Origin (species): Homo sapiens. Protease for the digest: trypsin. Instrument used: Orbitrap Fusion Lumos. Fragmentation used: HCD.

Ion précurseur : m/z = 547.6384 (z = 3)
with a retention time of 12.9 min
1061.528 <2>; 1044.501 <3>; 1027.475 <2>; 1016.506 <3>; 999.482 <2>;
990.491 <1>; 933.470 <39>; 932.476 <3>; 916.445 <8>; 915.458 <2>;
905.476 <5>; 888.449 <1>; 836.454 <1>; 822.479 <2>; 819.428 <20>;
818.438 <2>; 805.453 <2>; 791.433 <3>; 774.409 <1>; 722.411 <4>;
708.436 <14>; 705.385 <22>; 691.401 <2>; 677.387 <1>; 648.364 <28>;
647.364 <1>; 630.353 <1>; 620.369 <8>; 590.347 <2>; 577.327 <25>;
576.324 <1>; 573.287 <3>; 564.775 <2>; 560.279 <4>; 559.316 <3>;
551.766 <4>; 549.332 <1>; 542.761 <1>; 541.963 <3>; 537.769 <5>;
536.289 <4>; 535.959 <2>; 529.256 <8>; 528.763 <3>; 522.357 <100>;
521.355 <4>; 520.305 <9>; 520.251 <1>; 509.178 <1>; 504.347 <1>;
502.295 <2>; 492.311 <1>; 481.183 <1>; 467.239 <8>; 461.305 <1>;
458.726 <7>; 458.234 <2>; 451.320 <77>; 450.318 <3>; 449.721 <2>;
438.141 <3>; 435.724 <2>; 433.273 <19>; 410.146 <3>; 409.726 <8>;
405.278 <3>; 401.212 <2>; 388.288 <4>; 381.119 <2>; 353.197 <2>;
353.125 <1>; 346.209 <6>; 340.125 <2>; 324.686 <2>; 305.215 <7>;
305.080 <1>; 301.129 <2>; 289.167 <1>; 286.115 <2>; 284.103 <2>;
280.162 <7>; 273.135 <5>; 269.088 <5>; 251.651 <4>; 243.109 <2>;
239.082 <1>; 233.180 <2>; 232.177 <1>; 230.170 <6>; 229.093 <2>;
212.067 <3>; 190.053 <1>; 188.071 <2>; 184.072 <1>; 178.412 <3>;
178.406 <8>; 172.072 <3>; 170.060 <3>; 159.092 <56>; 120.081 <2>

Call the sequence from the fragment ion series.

The precursor ion (m/z 547.6384, charge 3+) has a neutral mass of 1639.893 Da.

With water plus a proton (19.018) as the starting point, the y ladder from the C-terminus reads:
y1 451.320: +432.302 = K(+304.21)
y2 522.357: +71.037 = A
y3 708.436: +186.079 = W
y4 822.479: +114.043 = N
Gap from the last y ion to MH+: 818.42 = an open gap

b ions, from the N-terminus, starting at a proton (1.007):
b1 433.273: +432.266 = Q with the terminal +304.21
b2 520.305: +87.032 = S
b3 577.327: +57.022 = G
b4 648.364: +71.037 = A
b5 705.385: +57.021 = G
b6 819.428: +114.043 = N
b7 933.470: +114.042 = N
MH+ minus water minus the last b ion: 689.42 = an open gap

The peptide assignment is (+304.21)-QSGAGNNWAK(+304.21), for which the calculated mass is 1639.893 Da.

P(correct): 0.99
Ions assigned: 451.32 -> y1 | 522.36 -> y2 | 708.44 -> y3 | 822.48 -> y4 | 433.27 -> b1 | 520.31 -> b2 | 577.33 -> b3 | 648.36 -> b4 | 705.39 -> b5 | 819.43 -> b6 | 933.47 -> b7 | 504.35 -> y2-H2O | 346.21 -> y3-NH3++ | 805.45 -> y4-NH3 | 502.30 -> b2-H2O | 559.32 -> b3-H2O | 630.35 -> b4-H2O | 915.46 -> b7-H2O | 916.45 -> b7-NH3 | 405.28 -> a1 | 492.31 -> a2 | 549.33 -> a3 | 620.37 -> a4 | 677.39 -> a5 | 791.43 -> a6 | 905.48 -> a7 | 541.96 -> precursor-NH3+++ | 172.07 -> int GN | 229.09 -> int NN | 243.11 -> int AGN | 273.14 -> int NW-CO | 286.12 -> int GNN | 301.13 -> int NW | 159.09 -> Imm-W | 305.22 -> whole tag